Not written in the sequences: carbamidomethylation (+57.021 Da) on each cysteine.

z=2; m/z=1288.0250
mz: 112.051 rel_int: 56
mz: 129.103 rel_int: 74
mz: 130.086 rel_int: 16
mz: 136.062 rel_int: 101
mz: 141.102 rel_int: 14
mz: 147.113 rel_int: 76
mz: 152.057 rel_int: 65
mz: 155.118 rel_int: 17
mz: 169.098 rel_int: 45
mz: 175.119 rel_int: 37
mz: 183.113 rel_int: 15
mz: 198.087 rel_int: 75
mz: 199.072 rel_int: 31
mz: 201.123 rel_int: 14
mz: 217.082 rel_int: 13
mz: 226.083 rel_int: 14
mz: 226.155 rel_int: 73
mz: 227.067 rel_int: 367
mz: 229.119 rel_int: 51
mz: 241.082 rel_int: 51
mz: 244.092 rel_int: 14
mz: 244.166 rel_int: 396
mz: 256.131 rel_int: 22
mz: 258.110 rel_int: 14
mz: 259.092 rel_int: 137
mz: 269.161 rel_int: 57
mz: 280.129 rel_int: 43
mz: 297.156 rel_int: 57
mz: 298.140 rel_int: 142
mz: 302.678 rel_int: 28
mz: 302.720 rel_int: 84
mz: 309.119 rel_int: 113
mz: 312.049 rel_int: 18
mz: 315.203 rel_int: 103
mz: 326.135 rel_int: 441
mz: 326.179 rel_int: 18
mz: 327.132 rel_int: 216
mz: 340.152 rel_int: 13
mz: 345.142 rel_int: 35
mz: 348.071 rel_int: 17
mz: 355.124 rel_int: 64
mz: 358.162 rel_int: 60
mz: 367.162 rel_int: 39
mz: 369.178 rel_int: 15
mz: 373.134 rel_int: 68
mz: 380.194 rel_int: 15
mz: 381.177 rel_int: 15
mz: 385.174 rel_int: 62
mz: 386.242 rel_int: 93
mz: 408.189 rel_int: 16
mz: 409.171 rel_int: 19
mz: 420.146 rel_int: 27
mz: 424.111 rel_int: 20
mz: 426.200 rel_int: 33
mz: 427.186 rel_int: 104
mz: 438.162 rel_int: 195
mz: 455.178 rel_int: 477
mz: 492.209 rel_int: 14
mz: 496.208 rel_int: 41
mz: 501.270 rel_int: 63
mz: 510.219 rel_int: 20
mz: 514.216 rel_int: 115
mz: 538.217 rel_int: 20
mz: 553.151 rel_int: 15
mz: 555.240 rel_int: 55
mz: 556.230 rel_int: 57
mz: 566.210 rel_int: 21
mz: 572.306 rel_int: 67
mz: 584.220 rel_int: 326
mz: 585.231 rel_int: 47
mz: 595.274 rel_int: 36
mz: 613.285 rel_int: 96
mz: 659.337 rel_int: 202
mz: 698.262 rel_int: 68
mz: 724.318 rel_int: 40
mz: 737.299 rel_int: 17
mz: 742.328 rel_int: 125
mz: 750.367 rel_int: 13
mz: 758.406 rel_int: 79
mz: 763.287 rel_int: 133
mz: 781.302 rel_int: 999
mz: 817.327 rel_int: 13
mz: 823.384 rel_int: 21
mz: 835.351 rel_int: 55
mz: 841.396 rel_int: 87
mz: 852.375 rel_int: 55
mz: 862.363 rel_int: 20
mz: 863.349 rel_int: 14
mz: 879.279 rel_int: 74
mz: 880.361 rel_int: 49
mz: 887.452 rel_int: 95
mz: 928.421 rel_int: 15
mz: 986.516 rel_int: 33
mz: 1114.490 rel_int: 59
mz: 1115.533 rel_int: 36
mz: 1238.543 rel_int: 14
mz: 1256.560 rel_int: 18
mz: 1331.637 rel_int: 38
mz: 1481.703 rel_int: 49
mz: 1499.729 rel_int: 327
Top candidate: (ac)-S(ph)DVEENT(ph)VPASEEVEVSADAAPK
Confidence: 0.99
Modifications: acetylation on the N-terminus, phosphorylation on S1 and phosphorylation on T7 | Formula: C100H161N25O50P2 | Theoretical neutral mass: 2574.0299 Da | Intensity explained: 55% | Organism: Neurospora crassa
Marked peaks: y1-H2O+ 129.103; y1-NH3+ 130.086; PA-CO internal 141.102; y1+ 147.113; PA internal 169.098; SE-H2O internal 199.072; VE-CO internal 201.123; SE internal 217.082; EN-H2O internal 226.083; y2-H2O+ 226.155; b2-H3PO4+ 227.067; VE internal 229.119; EE-H2O internal 241.082; EN internal 244.092; y2+ 244.166; PAS internal 256.131; ADA internal 258.110; EE internal 259.092; y3+ 315.203; b3-H3PO4+ 326.135; VEE-H2O internal 340.152; SADA internal 345.142; EEN-H2O internal 355.124; VEE internal 358.162; EEN internal 373.134; PASE internal 385.174; y4+ 386.242; b3+ 424.111; b4-H3PO4+ 455.178; y5+ 501.270; PASEE internal 514.216; b4+ 553.151; y6+ 572.306; b5-H3PO4+ 584.220; PASEEV internal 613.285; y7+ 659.337; b6-H3PO4+ 698.262; y15++ 750.367; y8+ 758.406; b7-H3PO4+ 879.279; y9+ 887.452; y10+ 986.516; y13+ 1331.637; y15-H2O+ 1481.703; y15+ 1499.729

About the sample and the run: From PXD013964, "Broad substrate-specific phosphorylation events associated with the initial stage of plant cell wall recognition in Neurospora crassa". The analysed material came from Neurospora crassa. Conditions of this sample: strain: FGSC 2489; genotype: wild type; medium: Vogel's salts, pre-grown on 2% sucrose; treatment: D-xylose; dose: 2 mM; time: 2 minute; extract: IMAC phosphopeptide enrichment. The protease used was trypsin. Instrument of acquisition: Q Exactive.